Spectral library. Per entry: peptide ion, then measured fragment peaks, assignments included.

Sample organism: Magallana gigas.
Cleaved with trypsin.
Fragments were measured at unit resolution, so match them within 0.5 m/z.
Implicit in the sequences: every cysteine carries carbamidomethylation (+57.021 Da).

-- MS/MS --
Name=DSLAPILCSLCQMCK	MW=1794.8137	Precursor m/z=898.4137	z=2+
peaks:
mz 298.18 intensity 0.053 b3-H2O
mz 316.23 intensity 0.073 b3
mz 387.28 intensity 0.114 b4
mz 535.33 intensity 0.059
mz 539.25 intensity 0.050
mz 652.38 intensity 0.101
mz 653.38 intensity 0.047
mz 682.44 intensity 0.052 a7
mz 692.46 intensity 0.047 b7-H2O
mz 693.36 intensity 0.078 b7-NH3
mz 705.71 intensity 1.000 y11²⁺
mz 706.40 intensity 0.512
mz 709.34 intensity 0.069 y5-NH3
mz 710.41 intensity 0.093 b7
mz 711.45 intensity 0.048 b7 isotope
mz 726.31 intensity 0.132 y5
mz 727.34 intensity 0.087
mz 741.22 intensity 0.272
mz 741.94 intensity 0.157
mz 782.37 intensity 0.056
mz 785.59 intensity 0.047
mz 790.68 intensity 0.064
mz 797.70 intensity 0.055
mz 819.49 intensity 0.046
mz 829.48 intensity 0.084
mz 839.44 intensity 0.063 y6
mz 841.47 intensity 0.063
mz 850.47 intensity 0.064
mz 860.51 intensity 0.048
mz 870.47 intensity 0.052 b8
mz 871.53 intensity 0.072
mz 880.73 intensity 0.089
mz 881.53 intensity 0.182
mz 890.10 intensity 0.592
mz 926.45 intensity 0.109 y7
mz 927.38 intensity 0.092
mz 958.45 intensity 0.122
mz 959.47 intensity 0.063
mz 978.43 intensity 0.110
mz 1015.37 intensity 0.052
mz 1052.53 intensity 0.047 b10-H2O
mz 1070.61 intensity 0.053 b10
mz 1071.53 intensity 0.079
mz 1086.37 intensity 0.188 y8
mz 1087.38 intensity 0.209
mz 1088.39 intensity 0.131
mz 1128.52 intensity 0.340
mz 1129.55 intensity 0.188
mz 1141.49 intensity 0.121
mz 1142.54 intensity 0.074
mz 1146.49 intensity 0.053
mz 1149.80 intensity 0.046
mz 1166.68 intensity 0.063
mz 1199.52 intensity 0.095 y9
mz 1200.48 intensity 0.167
mz 1201.48 intensity 0.092
mz 1241.42 intensity 0.115
mz 1242.58 intensity 0.049
mz 1311.57 intensity 0.068
mz 1312.61 intensity 0.047
mz 1409.62 intensity 0.248 y11
mz 1410.61 intensity 0.519
mz 1411.62 intensity 0.346
mz 1412.72 intensity 0.065
Confidence: almost certain